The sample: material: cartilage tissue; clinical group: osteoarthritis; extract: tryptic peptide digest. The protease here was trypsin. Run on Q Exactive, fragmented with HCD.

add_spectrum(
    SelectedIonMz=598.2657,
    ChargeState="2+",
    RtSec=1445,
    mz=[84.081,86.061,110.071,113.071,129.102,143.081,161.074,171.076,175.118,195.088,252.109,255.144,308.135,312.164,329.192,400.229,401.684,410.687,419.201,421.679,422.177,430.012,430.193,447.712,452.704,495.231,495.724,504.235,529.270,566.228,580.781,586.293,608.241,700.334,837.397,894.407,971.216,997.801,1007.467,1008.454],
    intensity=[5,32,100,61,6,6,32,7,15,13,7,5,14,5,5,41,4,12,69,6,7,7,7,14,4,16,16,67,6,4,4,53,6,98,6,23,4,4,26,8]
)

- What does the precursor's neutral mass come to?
  It is 1194.517 Da, since (m/z − 1.00728) × 2 gives that value.

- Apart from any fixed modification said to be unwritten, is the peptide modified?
  Yes. To be listed: oxidation on P3.

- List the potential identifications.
  GMP[+15.9949]GHNGEAGPR
Est. probability: 98%
Lower-ranked matches: nothing close

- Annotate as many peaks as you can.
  {"imm H": 110.071, "y_7+": 700.334, "y_8++": 419.201, "y_10++": 504.235, "y_6+": 586.293, "y_4+": 400.229, "a_2+": 161.074, "y_10+": 1007.467, "y_9+": 894.407, "y_10-NH3++": 495.724, "y_10-H2O++": 495.231, "y_1+": 175.118, "y_9++": 447.712, "internal P[+15.9949]GH": 308.135, "internal GH": 195.088, "y_8-NH3++": 410.687, "internal P[+15.9949]G": 171.076, "internal P[+15.9949]GHN": 422.177, "internal HN": 252.109, "y_5+": 529.270, "internal P[+15.9949]G-CO": 143.081, "y_8+": 837.397, "internal P[+15.9949]GHNGE": 608.241, "y_2-NH3+": 255.144, "y_3+": 329.192, "y_3-NH3+": 312.164}

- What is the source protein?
  Collagen alpha-1(X) chain (COL10A1, Q03692), residues 431 to 442.